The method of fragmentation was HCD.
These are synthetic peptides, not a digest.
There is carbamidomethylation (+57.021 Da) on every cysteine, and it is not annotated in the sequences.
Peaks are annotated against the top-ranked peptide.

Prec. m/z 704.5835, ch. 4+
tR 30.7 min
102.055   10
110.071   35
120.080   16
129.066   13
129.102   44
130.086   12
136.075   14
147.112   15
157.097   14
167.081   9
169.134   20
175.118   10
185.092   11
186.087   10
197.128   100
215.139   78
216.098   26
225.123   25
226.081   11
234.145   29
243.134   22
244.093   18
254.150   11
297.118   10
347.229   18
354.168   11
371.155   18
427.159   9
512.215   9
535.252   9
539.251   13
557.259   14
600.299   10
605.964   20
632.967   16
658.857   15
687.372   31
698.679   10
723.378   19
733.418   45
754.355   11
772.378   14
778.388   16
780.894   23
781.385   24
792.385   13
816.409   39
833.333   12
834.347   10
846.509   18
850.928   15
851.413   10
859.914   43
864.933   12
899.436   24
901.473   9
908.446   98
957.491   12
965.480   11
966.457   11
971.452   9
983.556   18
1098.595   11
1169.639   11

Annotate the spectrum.
y17++ at 908.446, a2 at 215.139, y7 at 733.418, y1-H2O at 129.102, y16++ at 859.914, y15++ at 816.409, immonium H at 110.071, y2 at 234.145, int. NT at 216.098, b2-H2O at 225.123, y17-H2O++ at 899.436, y14++ at 780.894, b2 at 243.134, y17+++ at 605.964, y13++ at 723.378, y8 at 846.509, int. PSAD at 371.155, int. EN at 244.093, y9 at 983.556, y3 at 347.229, immonium F at 120.080, y12++ at 658.857, y16-H2O++ at 850.928, y1 at 147.112, int. PS-CO at 157.097, b5 at 557.259, y14-NH3++ at 772.378, b5-H2O at 539.251, y1-NH3 at 130.086, y18++ at 965.480, int. PS at 185.092, int. EN-H2O at 226.081, b3-H2O at 354.168, y10 at 1098.595, y11 at 1169.639, a1 at 102.055, int. NA at 186.087, y16-NH3++ at 851.413, int. PS-H2O at 167.081

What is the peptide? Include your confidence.
EIENANTNNPSADEFADHLGNSKLSK
Probability correct: 99%

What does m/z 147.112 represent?
Peak m/z 147.112 -> y1: the last residue (K), charge 1+.

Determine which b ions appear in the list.
b2 and b5.